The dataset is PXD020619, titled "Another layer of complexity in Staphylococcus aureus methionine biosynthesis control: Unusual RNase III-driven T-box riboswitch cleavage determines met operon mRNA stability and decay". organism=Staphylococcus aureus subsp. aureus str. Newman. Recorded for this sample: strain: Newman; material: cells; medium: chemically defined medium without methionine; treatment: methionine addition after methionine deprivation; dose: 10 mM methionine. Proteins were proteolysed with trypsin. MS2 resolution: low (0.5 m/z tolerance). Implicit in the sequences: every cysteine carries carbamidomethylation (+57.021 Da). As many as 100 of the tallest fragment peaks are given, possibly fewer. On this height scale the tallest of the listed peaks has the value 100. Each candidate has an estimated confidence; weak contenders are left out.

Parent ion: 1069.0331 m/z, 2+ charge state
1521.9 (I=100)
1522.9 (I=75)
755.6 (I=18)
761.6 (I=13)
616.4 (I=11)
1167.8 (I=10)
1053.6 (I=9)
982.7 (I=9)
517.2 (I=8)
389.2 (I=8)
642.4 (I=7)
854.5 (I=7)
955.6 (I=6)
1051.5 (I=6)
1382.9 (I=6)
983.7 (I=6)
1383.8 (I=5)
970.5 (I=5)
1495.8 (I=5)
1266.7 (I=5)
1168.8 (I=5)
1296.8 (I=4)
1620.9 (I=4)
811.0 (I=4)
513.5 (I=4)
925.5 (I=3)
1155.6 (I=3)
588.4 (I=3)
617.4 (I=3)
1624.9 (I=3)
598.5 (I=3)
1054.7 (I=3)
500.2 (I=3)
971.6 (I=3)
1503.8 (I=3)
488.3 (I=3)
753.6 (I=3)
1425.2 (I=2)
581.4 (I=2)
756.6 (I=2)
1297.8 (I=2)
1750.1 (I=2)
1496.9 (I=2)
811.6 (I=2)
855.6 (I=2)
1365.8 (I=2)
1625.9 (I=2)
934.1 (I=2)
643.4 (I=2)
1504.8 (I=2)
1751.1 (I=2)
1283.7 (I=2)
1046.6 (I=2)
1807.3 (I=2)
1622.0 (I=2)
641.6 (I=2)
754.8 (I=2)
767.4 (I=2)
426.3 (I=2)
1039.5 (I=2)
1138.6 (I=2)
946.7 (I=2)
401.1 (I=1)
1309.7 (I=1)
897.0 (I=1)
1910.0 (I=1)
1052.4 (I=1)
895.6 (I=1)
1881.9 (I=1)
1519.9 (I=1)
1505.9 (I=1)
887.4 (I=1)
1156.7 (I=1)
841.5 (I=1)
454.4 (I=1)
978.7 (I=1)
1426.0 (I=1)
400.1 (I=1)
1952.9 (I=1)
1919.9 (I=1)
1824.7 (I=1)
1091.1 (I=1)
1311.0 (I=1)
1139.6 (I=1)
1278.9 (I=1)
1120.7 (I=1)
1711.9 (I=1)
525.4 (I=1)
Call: VQCEVPQENAGAVIESLGAR[Label:13C(6)15N(4)] (confidence 0.99)
Elemental formula: C82[13C]6H147N23[15N]4O32S
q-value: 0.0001
Source protein: Large ribosomal subunit assembly factor BipA (bipA, A0A0H3KC48)
Species: Staphylococcus aureus
Neutral mass: 2136.052 Da
Residues whose order the peaks leave open: V1-Q2, P6-Q7, L17-R20
Peaks accounted for: y5 (513.5), y6 (642.4), y7 (755.6), y8 (854.5), y9 (925.5), y10 (982.7), y11 (1053.6), y12 (1167.8), y13 (1296.8), y15 (1521.9), y15^2 (761.6), y16 (1620.9), y16^2 (811.0), y17 (1750.1), y18^2 (955.6), b4 (517.2), b5 (616.4), b8 (970.5), b10 (1155.6), b13 (1382.9), b14 (1495.8), b15 (1624.9), b16 (1711.9), y15-H2O (1503.8), b4-NH3 (500.2), b5-H2O (598.5), b12-NH3 (1266.7), b13-NH3 (1365.8), a5 (588.4), b5 iso1 (617.4), y6 iso1 (643.4), y7 iso1 (756.6), y8 iso1 (855.6), b8 iso1 (971.6), y10 iso1 (983.7), y11 iso1 (1054.7), b10 iso1 (1156.7), y12 iso1 (1168.8), y13 iso1 (1297.8), b13 iso1 (1383.8), b14 iso1 (1496.9), y15 iso1 (1522.9), y16 iso1 (1622.0), b15 iso1 (1625.9), y17 iso1 (1751.1)